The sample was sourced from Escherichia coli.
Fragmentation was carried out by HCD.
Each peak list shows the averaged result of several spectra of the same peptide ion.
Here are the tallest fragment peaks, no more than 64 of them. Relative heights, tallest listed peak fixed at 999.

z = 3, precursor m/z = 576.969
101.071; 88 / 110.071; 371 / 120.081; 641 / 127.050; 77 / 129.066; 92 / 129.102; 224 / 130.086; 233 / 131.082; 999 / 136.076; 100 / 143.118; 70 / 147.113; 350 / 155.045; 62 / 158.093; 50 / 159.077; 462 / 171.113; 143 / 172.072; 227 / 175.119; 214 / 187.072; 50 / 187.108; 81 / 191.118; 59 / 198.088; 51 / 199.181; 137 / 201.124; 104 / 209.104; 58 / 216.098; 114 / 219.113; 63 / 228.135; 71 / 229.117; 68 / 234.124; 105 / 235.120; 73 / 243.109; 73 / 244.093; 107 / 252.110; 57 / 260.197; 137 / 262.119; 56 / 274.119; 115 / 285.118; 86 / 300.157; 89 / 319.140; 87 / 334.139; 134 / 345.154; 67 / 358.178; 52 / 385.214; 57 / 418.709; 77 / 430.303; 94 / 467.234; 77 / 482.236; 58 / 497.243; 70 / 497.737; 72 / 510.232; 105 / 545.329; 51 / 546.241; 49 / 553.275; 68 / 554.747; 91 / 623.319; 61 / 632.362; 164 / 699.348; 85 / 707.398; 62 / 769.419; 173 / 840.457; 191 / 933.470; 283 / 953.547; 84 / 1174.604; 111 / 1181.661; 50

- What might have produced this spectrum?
  - SAGNFADLLAHSDGLIK (high)

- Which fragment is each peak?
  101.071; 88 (AG-CO internal) / 110.071; 371 (imm H) / 120.081; 641 (imm F) / 127.050; 77 (?) / 129.066; 92 (AG internal) / 129.102; 224 (y1-H2O) / 130.086; 233 (y1-NH3) / 131.082; 999 (a2) / 136.076; 100 (?) / 143.118; 70 (GL-CO internal) / 147.113; 350 (y1) / 155.045; 62 (?) / 158.093; 50 (?) / 159.077; 462 (b2) / 171.113; 143 (GL internal) / 172.072; 227 (GN internal) / 175.119; 214 (?) / 187.072; 50 (AD internal) / 187.108; 81 (?) / 191.118; 59 (FA-CO internal) / 198.088; 51 (b3-H2O) / 199.181; 137 (?) / 201.124; 104 (DL-CO internal) / 209.104; 58 (AH internal) / 216.098; 114 (b3) / 219.113; 63 (FA internal) / 228.135; 71 (?) / 229.117; 68 (DL internal) / 234.124; 105 (NF-CO internal) / 235.120; 73 (?) / 243.109; 73 (AGN internal) / 244.093; 107 (?) / 252.110; 57 (?) / 260.197; 137 (y2) / 262.119; 56 (NF internal) / 274.119; 115 (?) / 285.118; 86 (?) / 300.157; 89 (ADL internal) / 319.140; 87 (GNF internal) / 334.139; 134 (FAD internal) / 345.154; 67 (?) / 358.178; 52 (?) / 385.214; 57 (y7²⁺) / 418.709; 77 (?) / 430.303; 94 (y4) / 467.234; 77 (?) / 482.236; 58 (?) / 497.243; 70 (?) / 497.737; 72 (?) / 510.232; 105 (?) / 545.329; 51 (y5) / 546.241; 49 (?) / 553.275; 68 (?) / 554.747; 91 (?) / 623.319; 61 (?) / 632.362; 164 (y6) / 699.348; 85 (?) / 707.398; 62 (?) / 769.419; 173 (y7) / 840.457; 191 (y8) / 933.470; 283 (?) / 953.547; 84 (y9) / 1174.604; 111 (?) / 1181.661; 50 (y11)

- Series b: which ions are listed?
  b2 and b3.

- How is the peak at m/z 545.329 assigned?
  You are looking at y5 at m/z 545.329, which corresponds to the last 5 residues (DGLIK), charge 1+.

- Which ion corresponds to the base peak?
  It is a2 at m/z 131.082: the first 2 residues (SA), charge 1+, minus CO.